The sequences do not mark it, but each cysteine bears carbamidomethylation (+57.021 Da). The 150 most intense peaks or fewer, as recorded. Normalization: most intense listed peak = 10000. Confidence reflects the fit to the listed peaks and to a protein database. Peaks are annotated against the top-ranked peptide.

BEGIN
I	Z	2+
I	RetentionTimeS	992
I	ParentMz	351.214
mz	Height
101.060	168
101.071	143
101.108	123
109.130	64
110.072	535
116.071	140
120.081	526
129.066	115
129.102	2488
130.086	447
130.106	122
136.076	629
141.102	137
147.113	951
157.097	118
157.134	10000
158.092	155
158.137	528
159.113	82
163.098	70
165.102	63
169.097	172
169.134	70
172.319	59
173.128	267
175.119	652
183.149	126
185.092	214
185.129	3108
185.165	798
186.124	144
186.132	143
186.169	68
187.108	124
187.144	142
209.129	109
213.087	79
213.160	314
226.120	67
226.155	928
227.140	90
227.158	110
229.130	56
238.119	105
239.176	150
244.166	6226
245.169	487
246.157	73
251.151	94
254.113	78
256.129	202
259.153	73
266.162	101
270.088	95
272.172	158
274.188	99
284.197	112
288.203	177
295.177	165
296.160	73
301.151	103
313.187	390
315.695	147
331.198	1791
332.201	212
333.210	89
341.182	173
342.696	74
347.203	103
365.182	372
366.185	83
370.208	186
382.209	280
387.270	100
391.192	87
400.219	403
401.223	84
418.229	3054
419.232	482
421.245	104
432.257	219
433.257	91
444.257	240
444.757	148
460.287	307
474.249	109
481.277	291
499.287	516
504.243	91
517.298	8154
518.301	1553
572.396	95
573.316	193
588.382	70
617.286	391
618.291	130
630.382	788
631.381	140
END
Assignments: 157.134 a(2) | 517.298 y(5) | 244.166 y(2) | 185.129 b(2) | 418.229 y(4) | 129.102 y(1)-H2O | 331.198 y(3) | 518.301 y(5) isotope | 147.113 y(1) | 226.155 y(2)-H2O | 185.165 LV-CO internal | 630.382 y(6) | 158.137 a(2) isotope | 499.287 y(5)-H2O | 245.169 y(2) isotope | 419.232 y(4) isotope | 130.086 y(1)-NH3 | 400.219 y(4)-H2O | 313.187 y(3)-H2O | 213.160 LV internal | 185.092 SP internal | 332.201 y(3) isotope | 169.097 VS-H2O internal | 315.695 y(6)²⁺ | 186.132 b(2) isotope | 631.381 y(6) isotope | 187.108 VS internal | 101.108 K immonium | 130.106 y(1)-H2O isotope | 157.097 SP-CO internal | 284.197 b(3) | 227.158 y(2)-H2O isotope | 227.140 y(2)-NH3 | 401.223 y(4)-H2O isotope | 159.113 VS-CO internal | 259.153 y(5)²⁺ | 186.169 LV-CO internal isotope
Sequence: ALVSSPK
ID confidence: confident, 99%
Mods: none
Molecular formula: C31H56N8O10
Bond coverage: 6 of 6
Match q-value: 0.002
Source protein: Transthyretin (TTR, O46375)
Taxon: Bos taurus
Residues the ladder does not order: none

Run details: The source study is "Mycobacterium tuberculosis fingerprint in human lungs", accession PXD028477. Species in the dataset: Homo sapiens and Mycobacterium tuberculosis H37Rv. Sample details: material: exhaled breath condensate; extract: total protein, trypsin digest. The proteins were cleaved with trypsin. The mass spectrometer was Q Exactive HF-X.